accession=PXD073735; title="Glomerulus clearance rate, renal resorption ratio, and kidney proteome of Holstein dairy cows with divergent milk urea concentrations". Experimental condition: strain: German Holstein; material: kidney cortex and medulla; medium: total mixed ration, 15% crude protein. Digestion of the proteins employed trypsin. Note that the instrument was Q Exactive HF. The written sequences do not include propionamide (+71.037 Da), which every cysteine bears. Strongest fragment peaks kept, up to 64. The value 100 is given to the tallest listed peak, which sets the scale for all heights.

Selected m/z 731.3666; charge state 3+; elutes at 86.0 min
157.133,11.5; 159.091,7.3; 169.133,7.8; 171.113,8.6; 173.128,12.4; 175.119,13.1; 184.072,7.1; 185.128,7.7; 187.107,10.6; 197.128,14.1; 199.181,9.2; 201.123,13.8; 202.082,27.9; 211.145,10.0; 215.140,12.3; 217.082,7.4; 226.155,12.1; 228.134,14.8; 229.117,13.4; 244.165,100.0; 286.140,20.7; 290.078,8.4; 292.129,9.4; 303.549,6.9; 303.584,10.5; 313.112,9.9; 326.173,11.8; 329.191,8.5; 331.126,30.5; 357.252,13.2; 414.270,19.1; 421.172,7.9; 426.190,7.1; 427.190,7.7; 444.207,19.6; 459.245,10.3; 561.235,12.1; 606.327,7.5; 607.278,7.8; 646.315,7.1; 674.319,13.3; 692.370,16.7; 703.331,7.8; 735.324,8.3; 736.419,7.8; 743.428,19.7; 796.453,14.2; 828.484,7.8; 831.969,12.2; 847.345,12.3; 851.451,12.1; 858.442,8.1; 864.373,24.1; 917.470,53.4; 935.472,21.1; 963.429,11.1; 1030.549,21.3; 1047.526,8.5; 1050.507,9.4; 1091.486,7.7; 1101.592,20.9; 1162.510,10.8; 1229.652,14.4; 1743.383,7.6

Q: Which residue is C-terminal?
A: Lysine (K).

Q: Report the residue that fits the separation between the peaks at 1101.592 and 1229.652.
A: The residue mass of glutamine (Q) is 128.059, which matches the gap of 128.060.

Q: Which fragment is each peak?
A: 157.133: internal AI-CO | 171.113: internal LG | 184.072: b2-H2O | 185.128: internal AI | 197.128: internal TL-H2O | 201.123: internal EV-CO | 202.082: b2 | 211.145: internal IP | 215.140: internal TL | 217.082: internal SE | 226.155: y2-H2O | 228.134: internal VQ | 229.117: internal EV | 244.165: y2 | 290.078: internal CD | 292.129: internal YQ | 313.112: b3-H2O | 331.126: b3 | 357.252: y3 | 414.270: y4 | 421.172: internal YQE | 426.190: b4-H2O | 427.190: b4-NH3 | 444.207: b4 | 459.245: y8++ | 606.327: y11-H2O++ | 607.278: b5 | 735.324: b6 | 743.428: y7 | 847.345: b7-NH3 | 864.373: b7 | 917.470: y8 | 963.429: b8 | 1030.549: y9 | 1091.486: b9 | 1101.592: y10 | 1229.652: y11

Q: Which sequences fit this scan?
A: NSEIYQEVQAICDTLGIPK
Est. probability: 0.99
Next best: none close

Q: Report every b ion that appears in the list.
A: b2, b3, b4, b5, b6, b7, b8 and b9.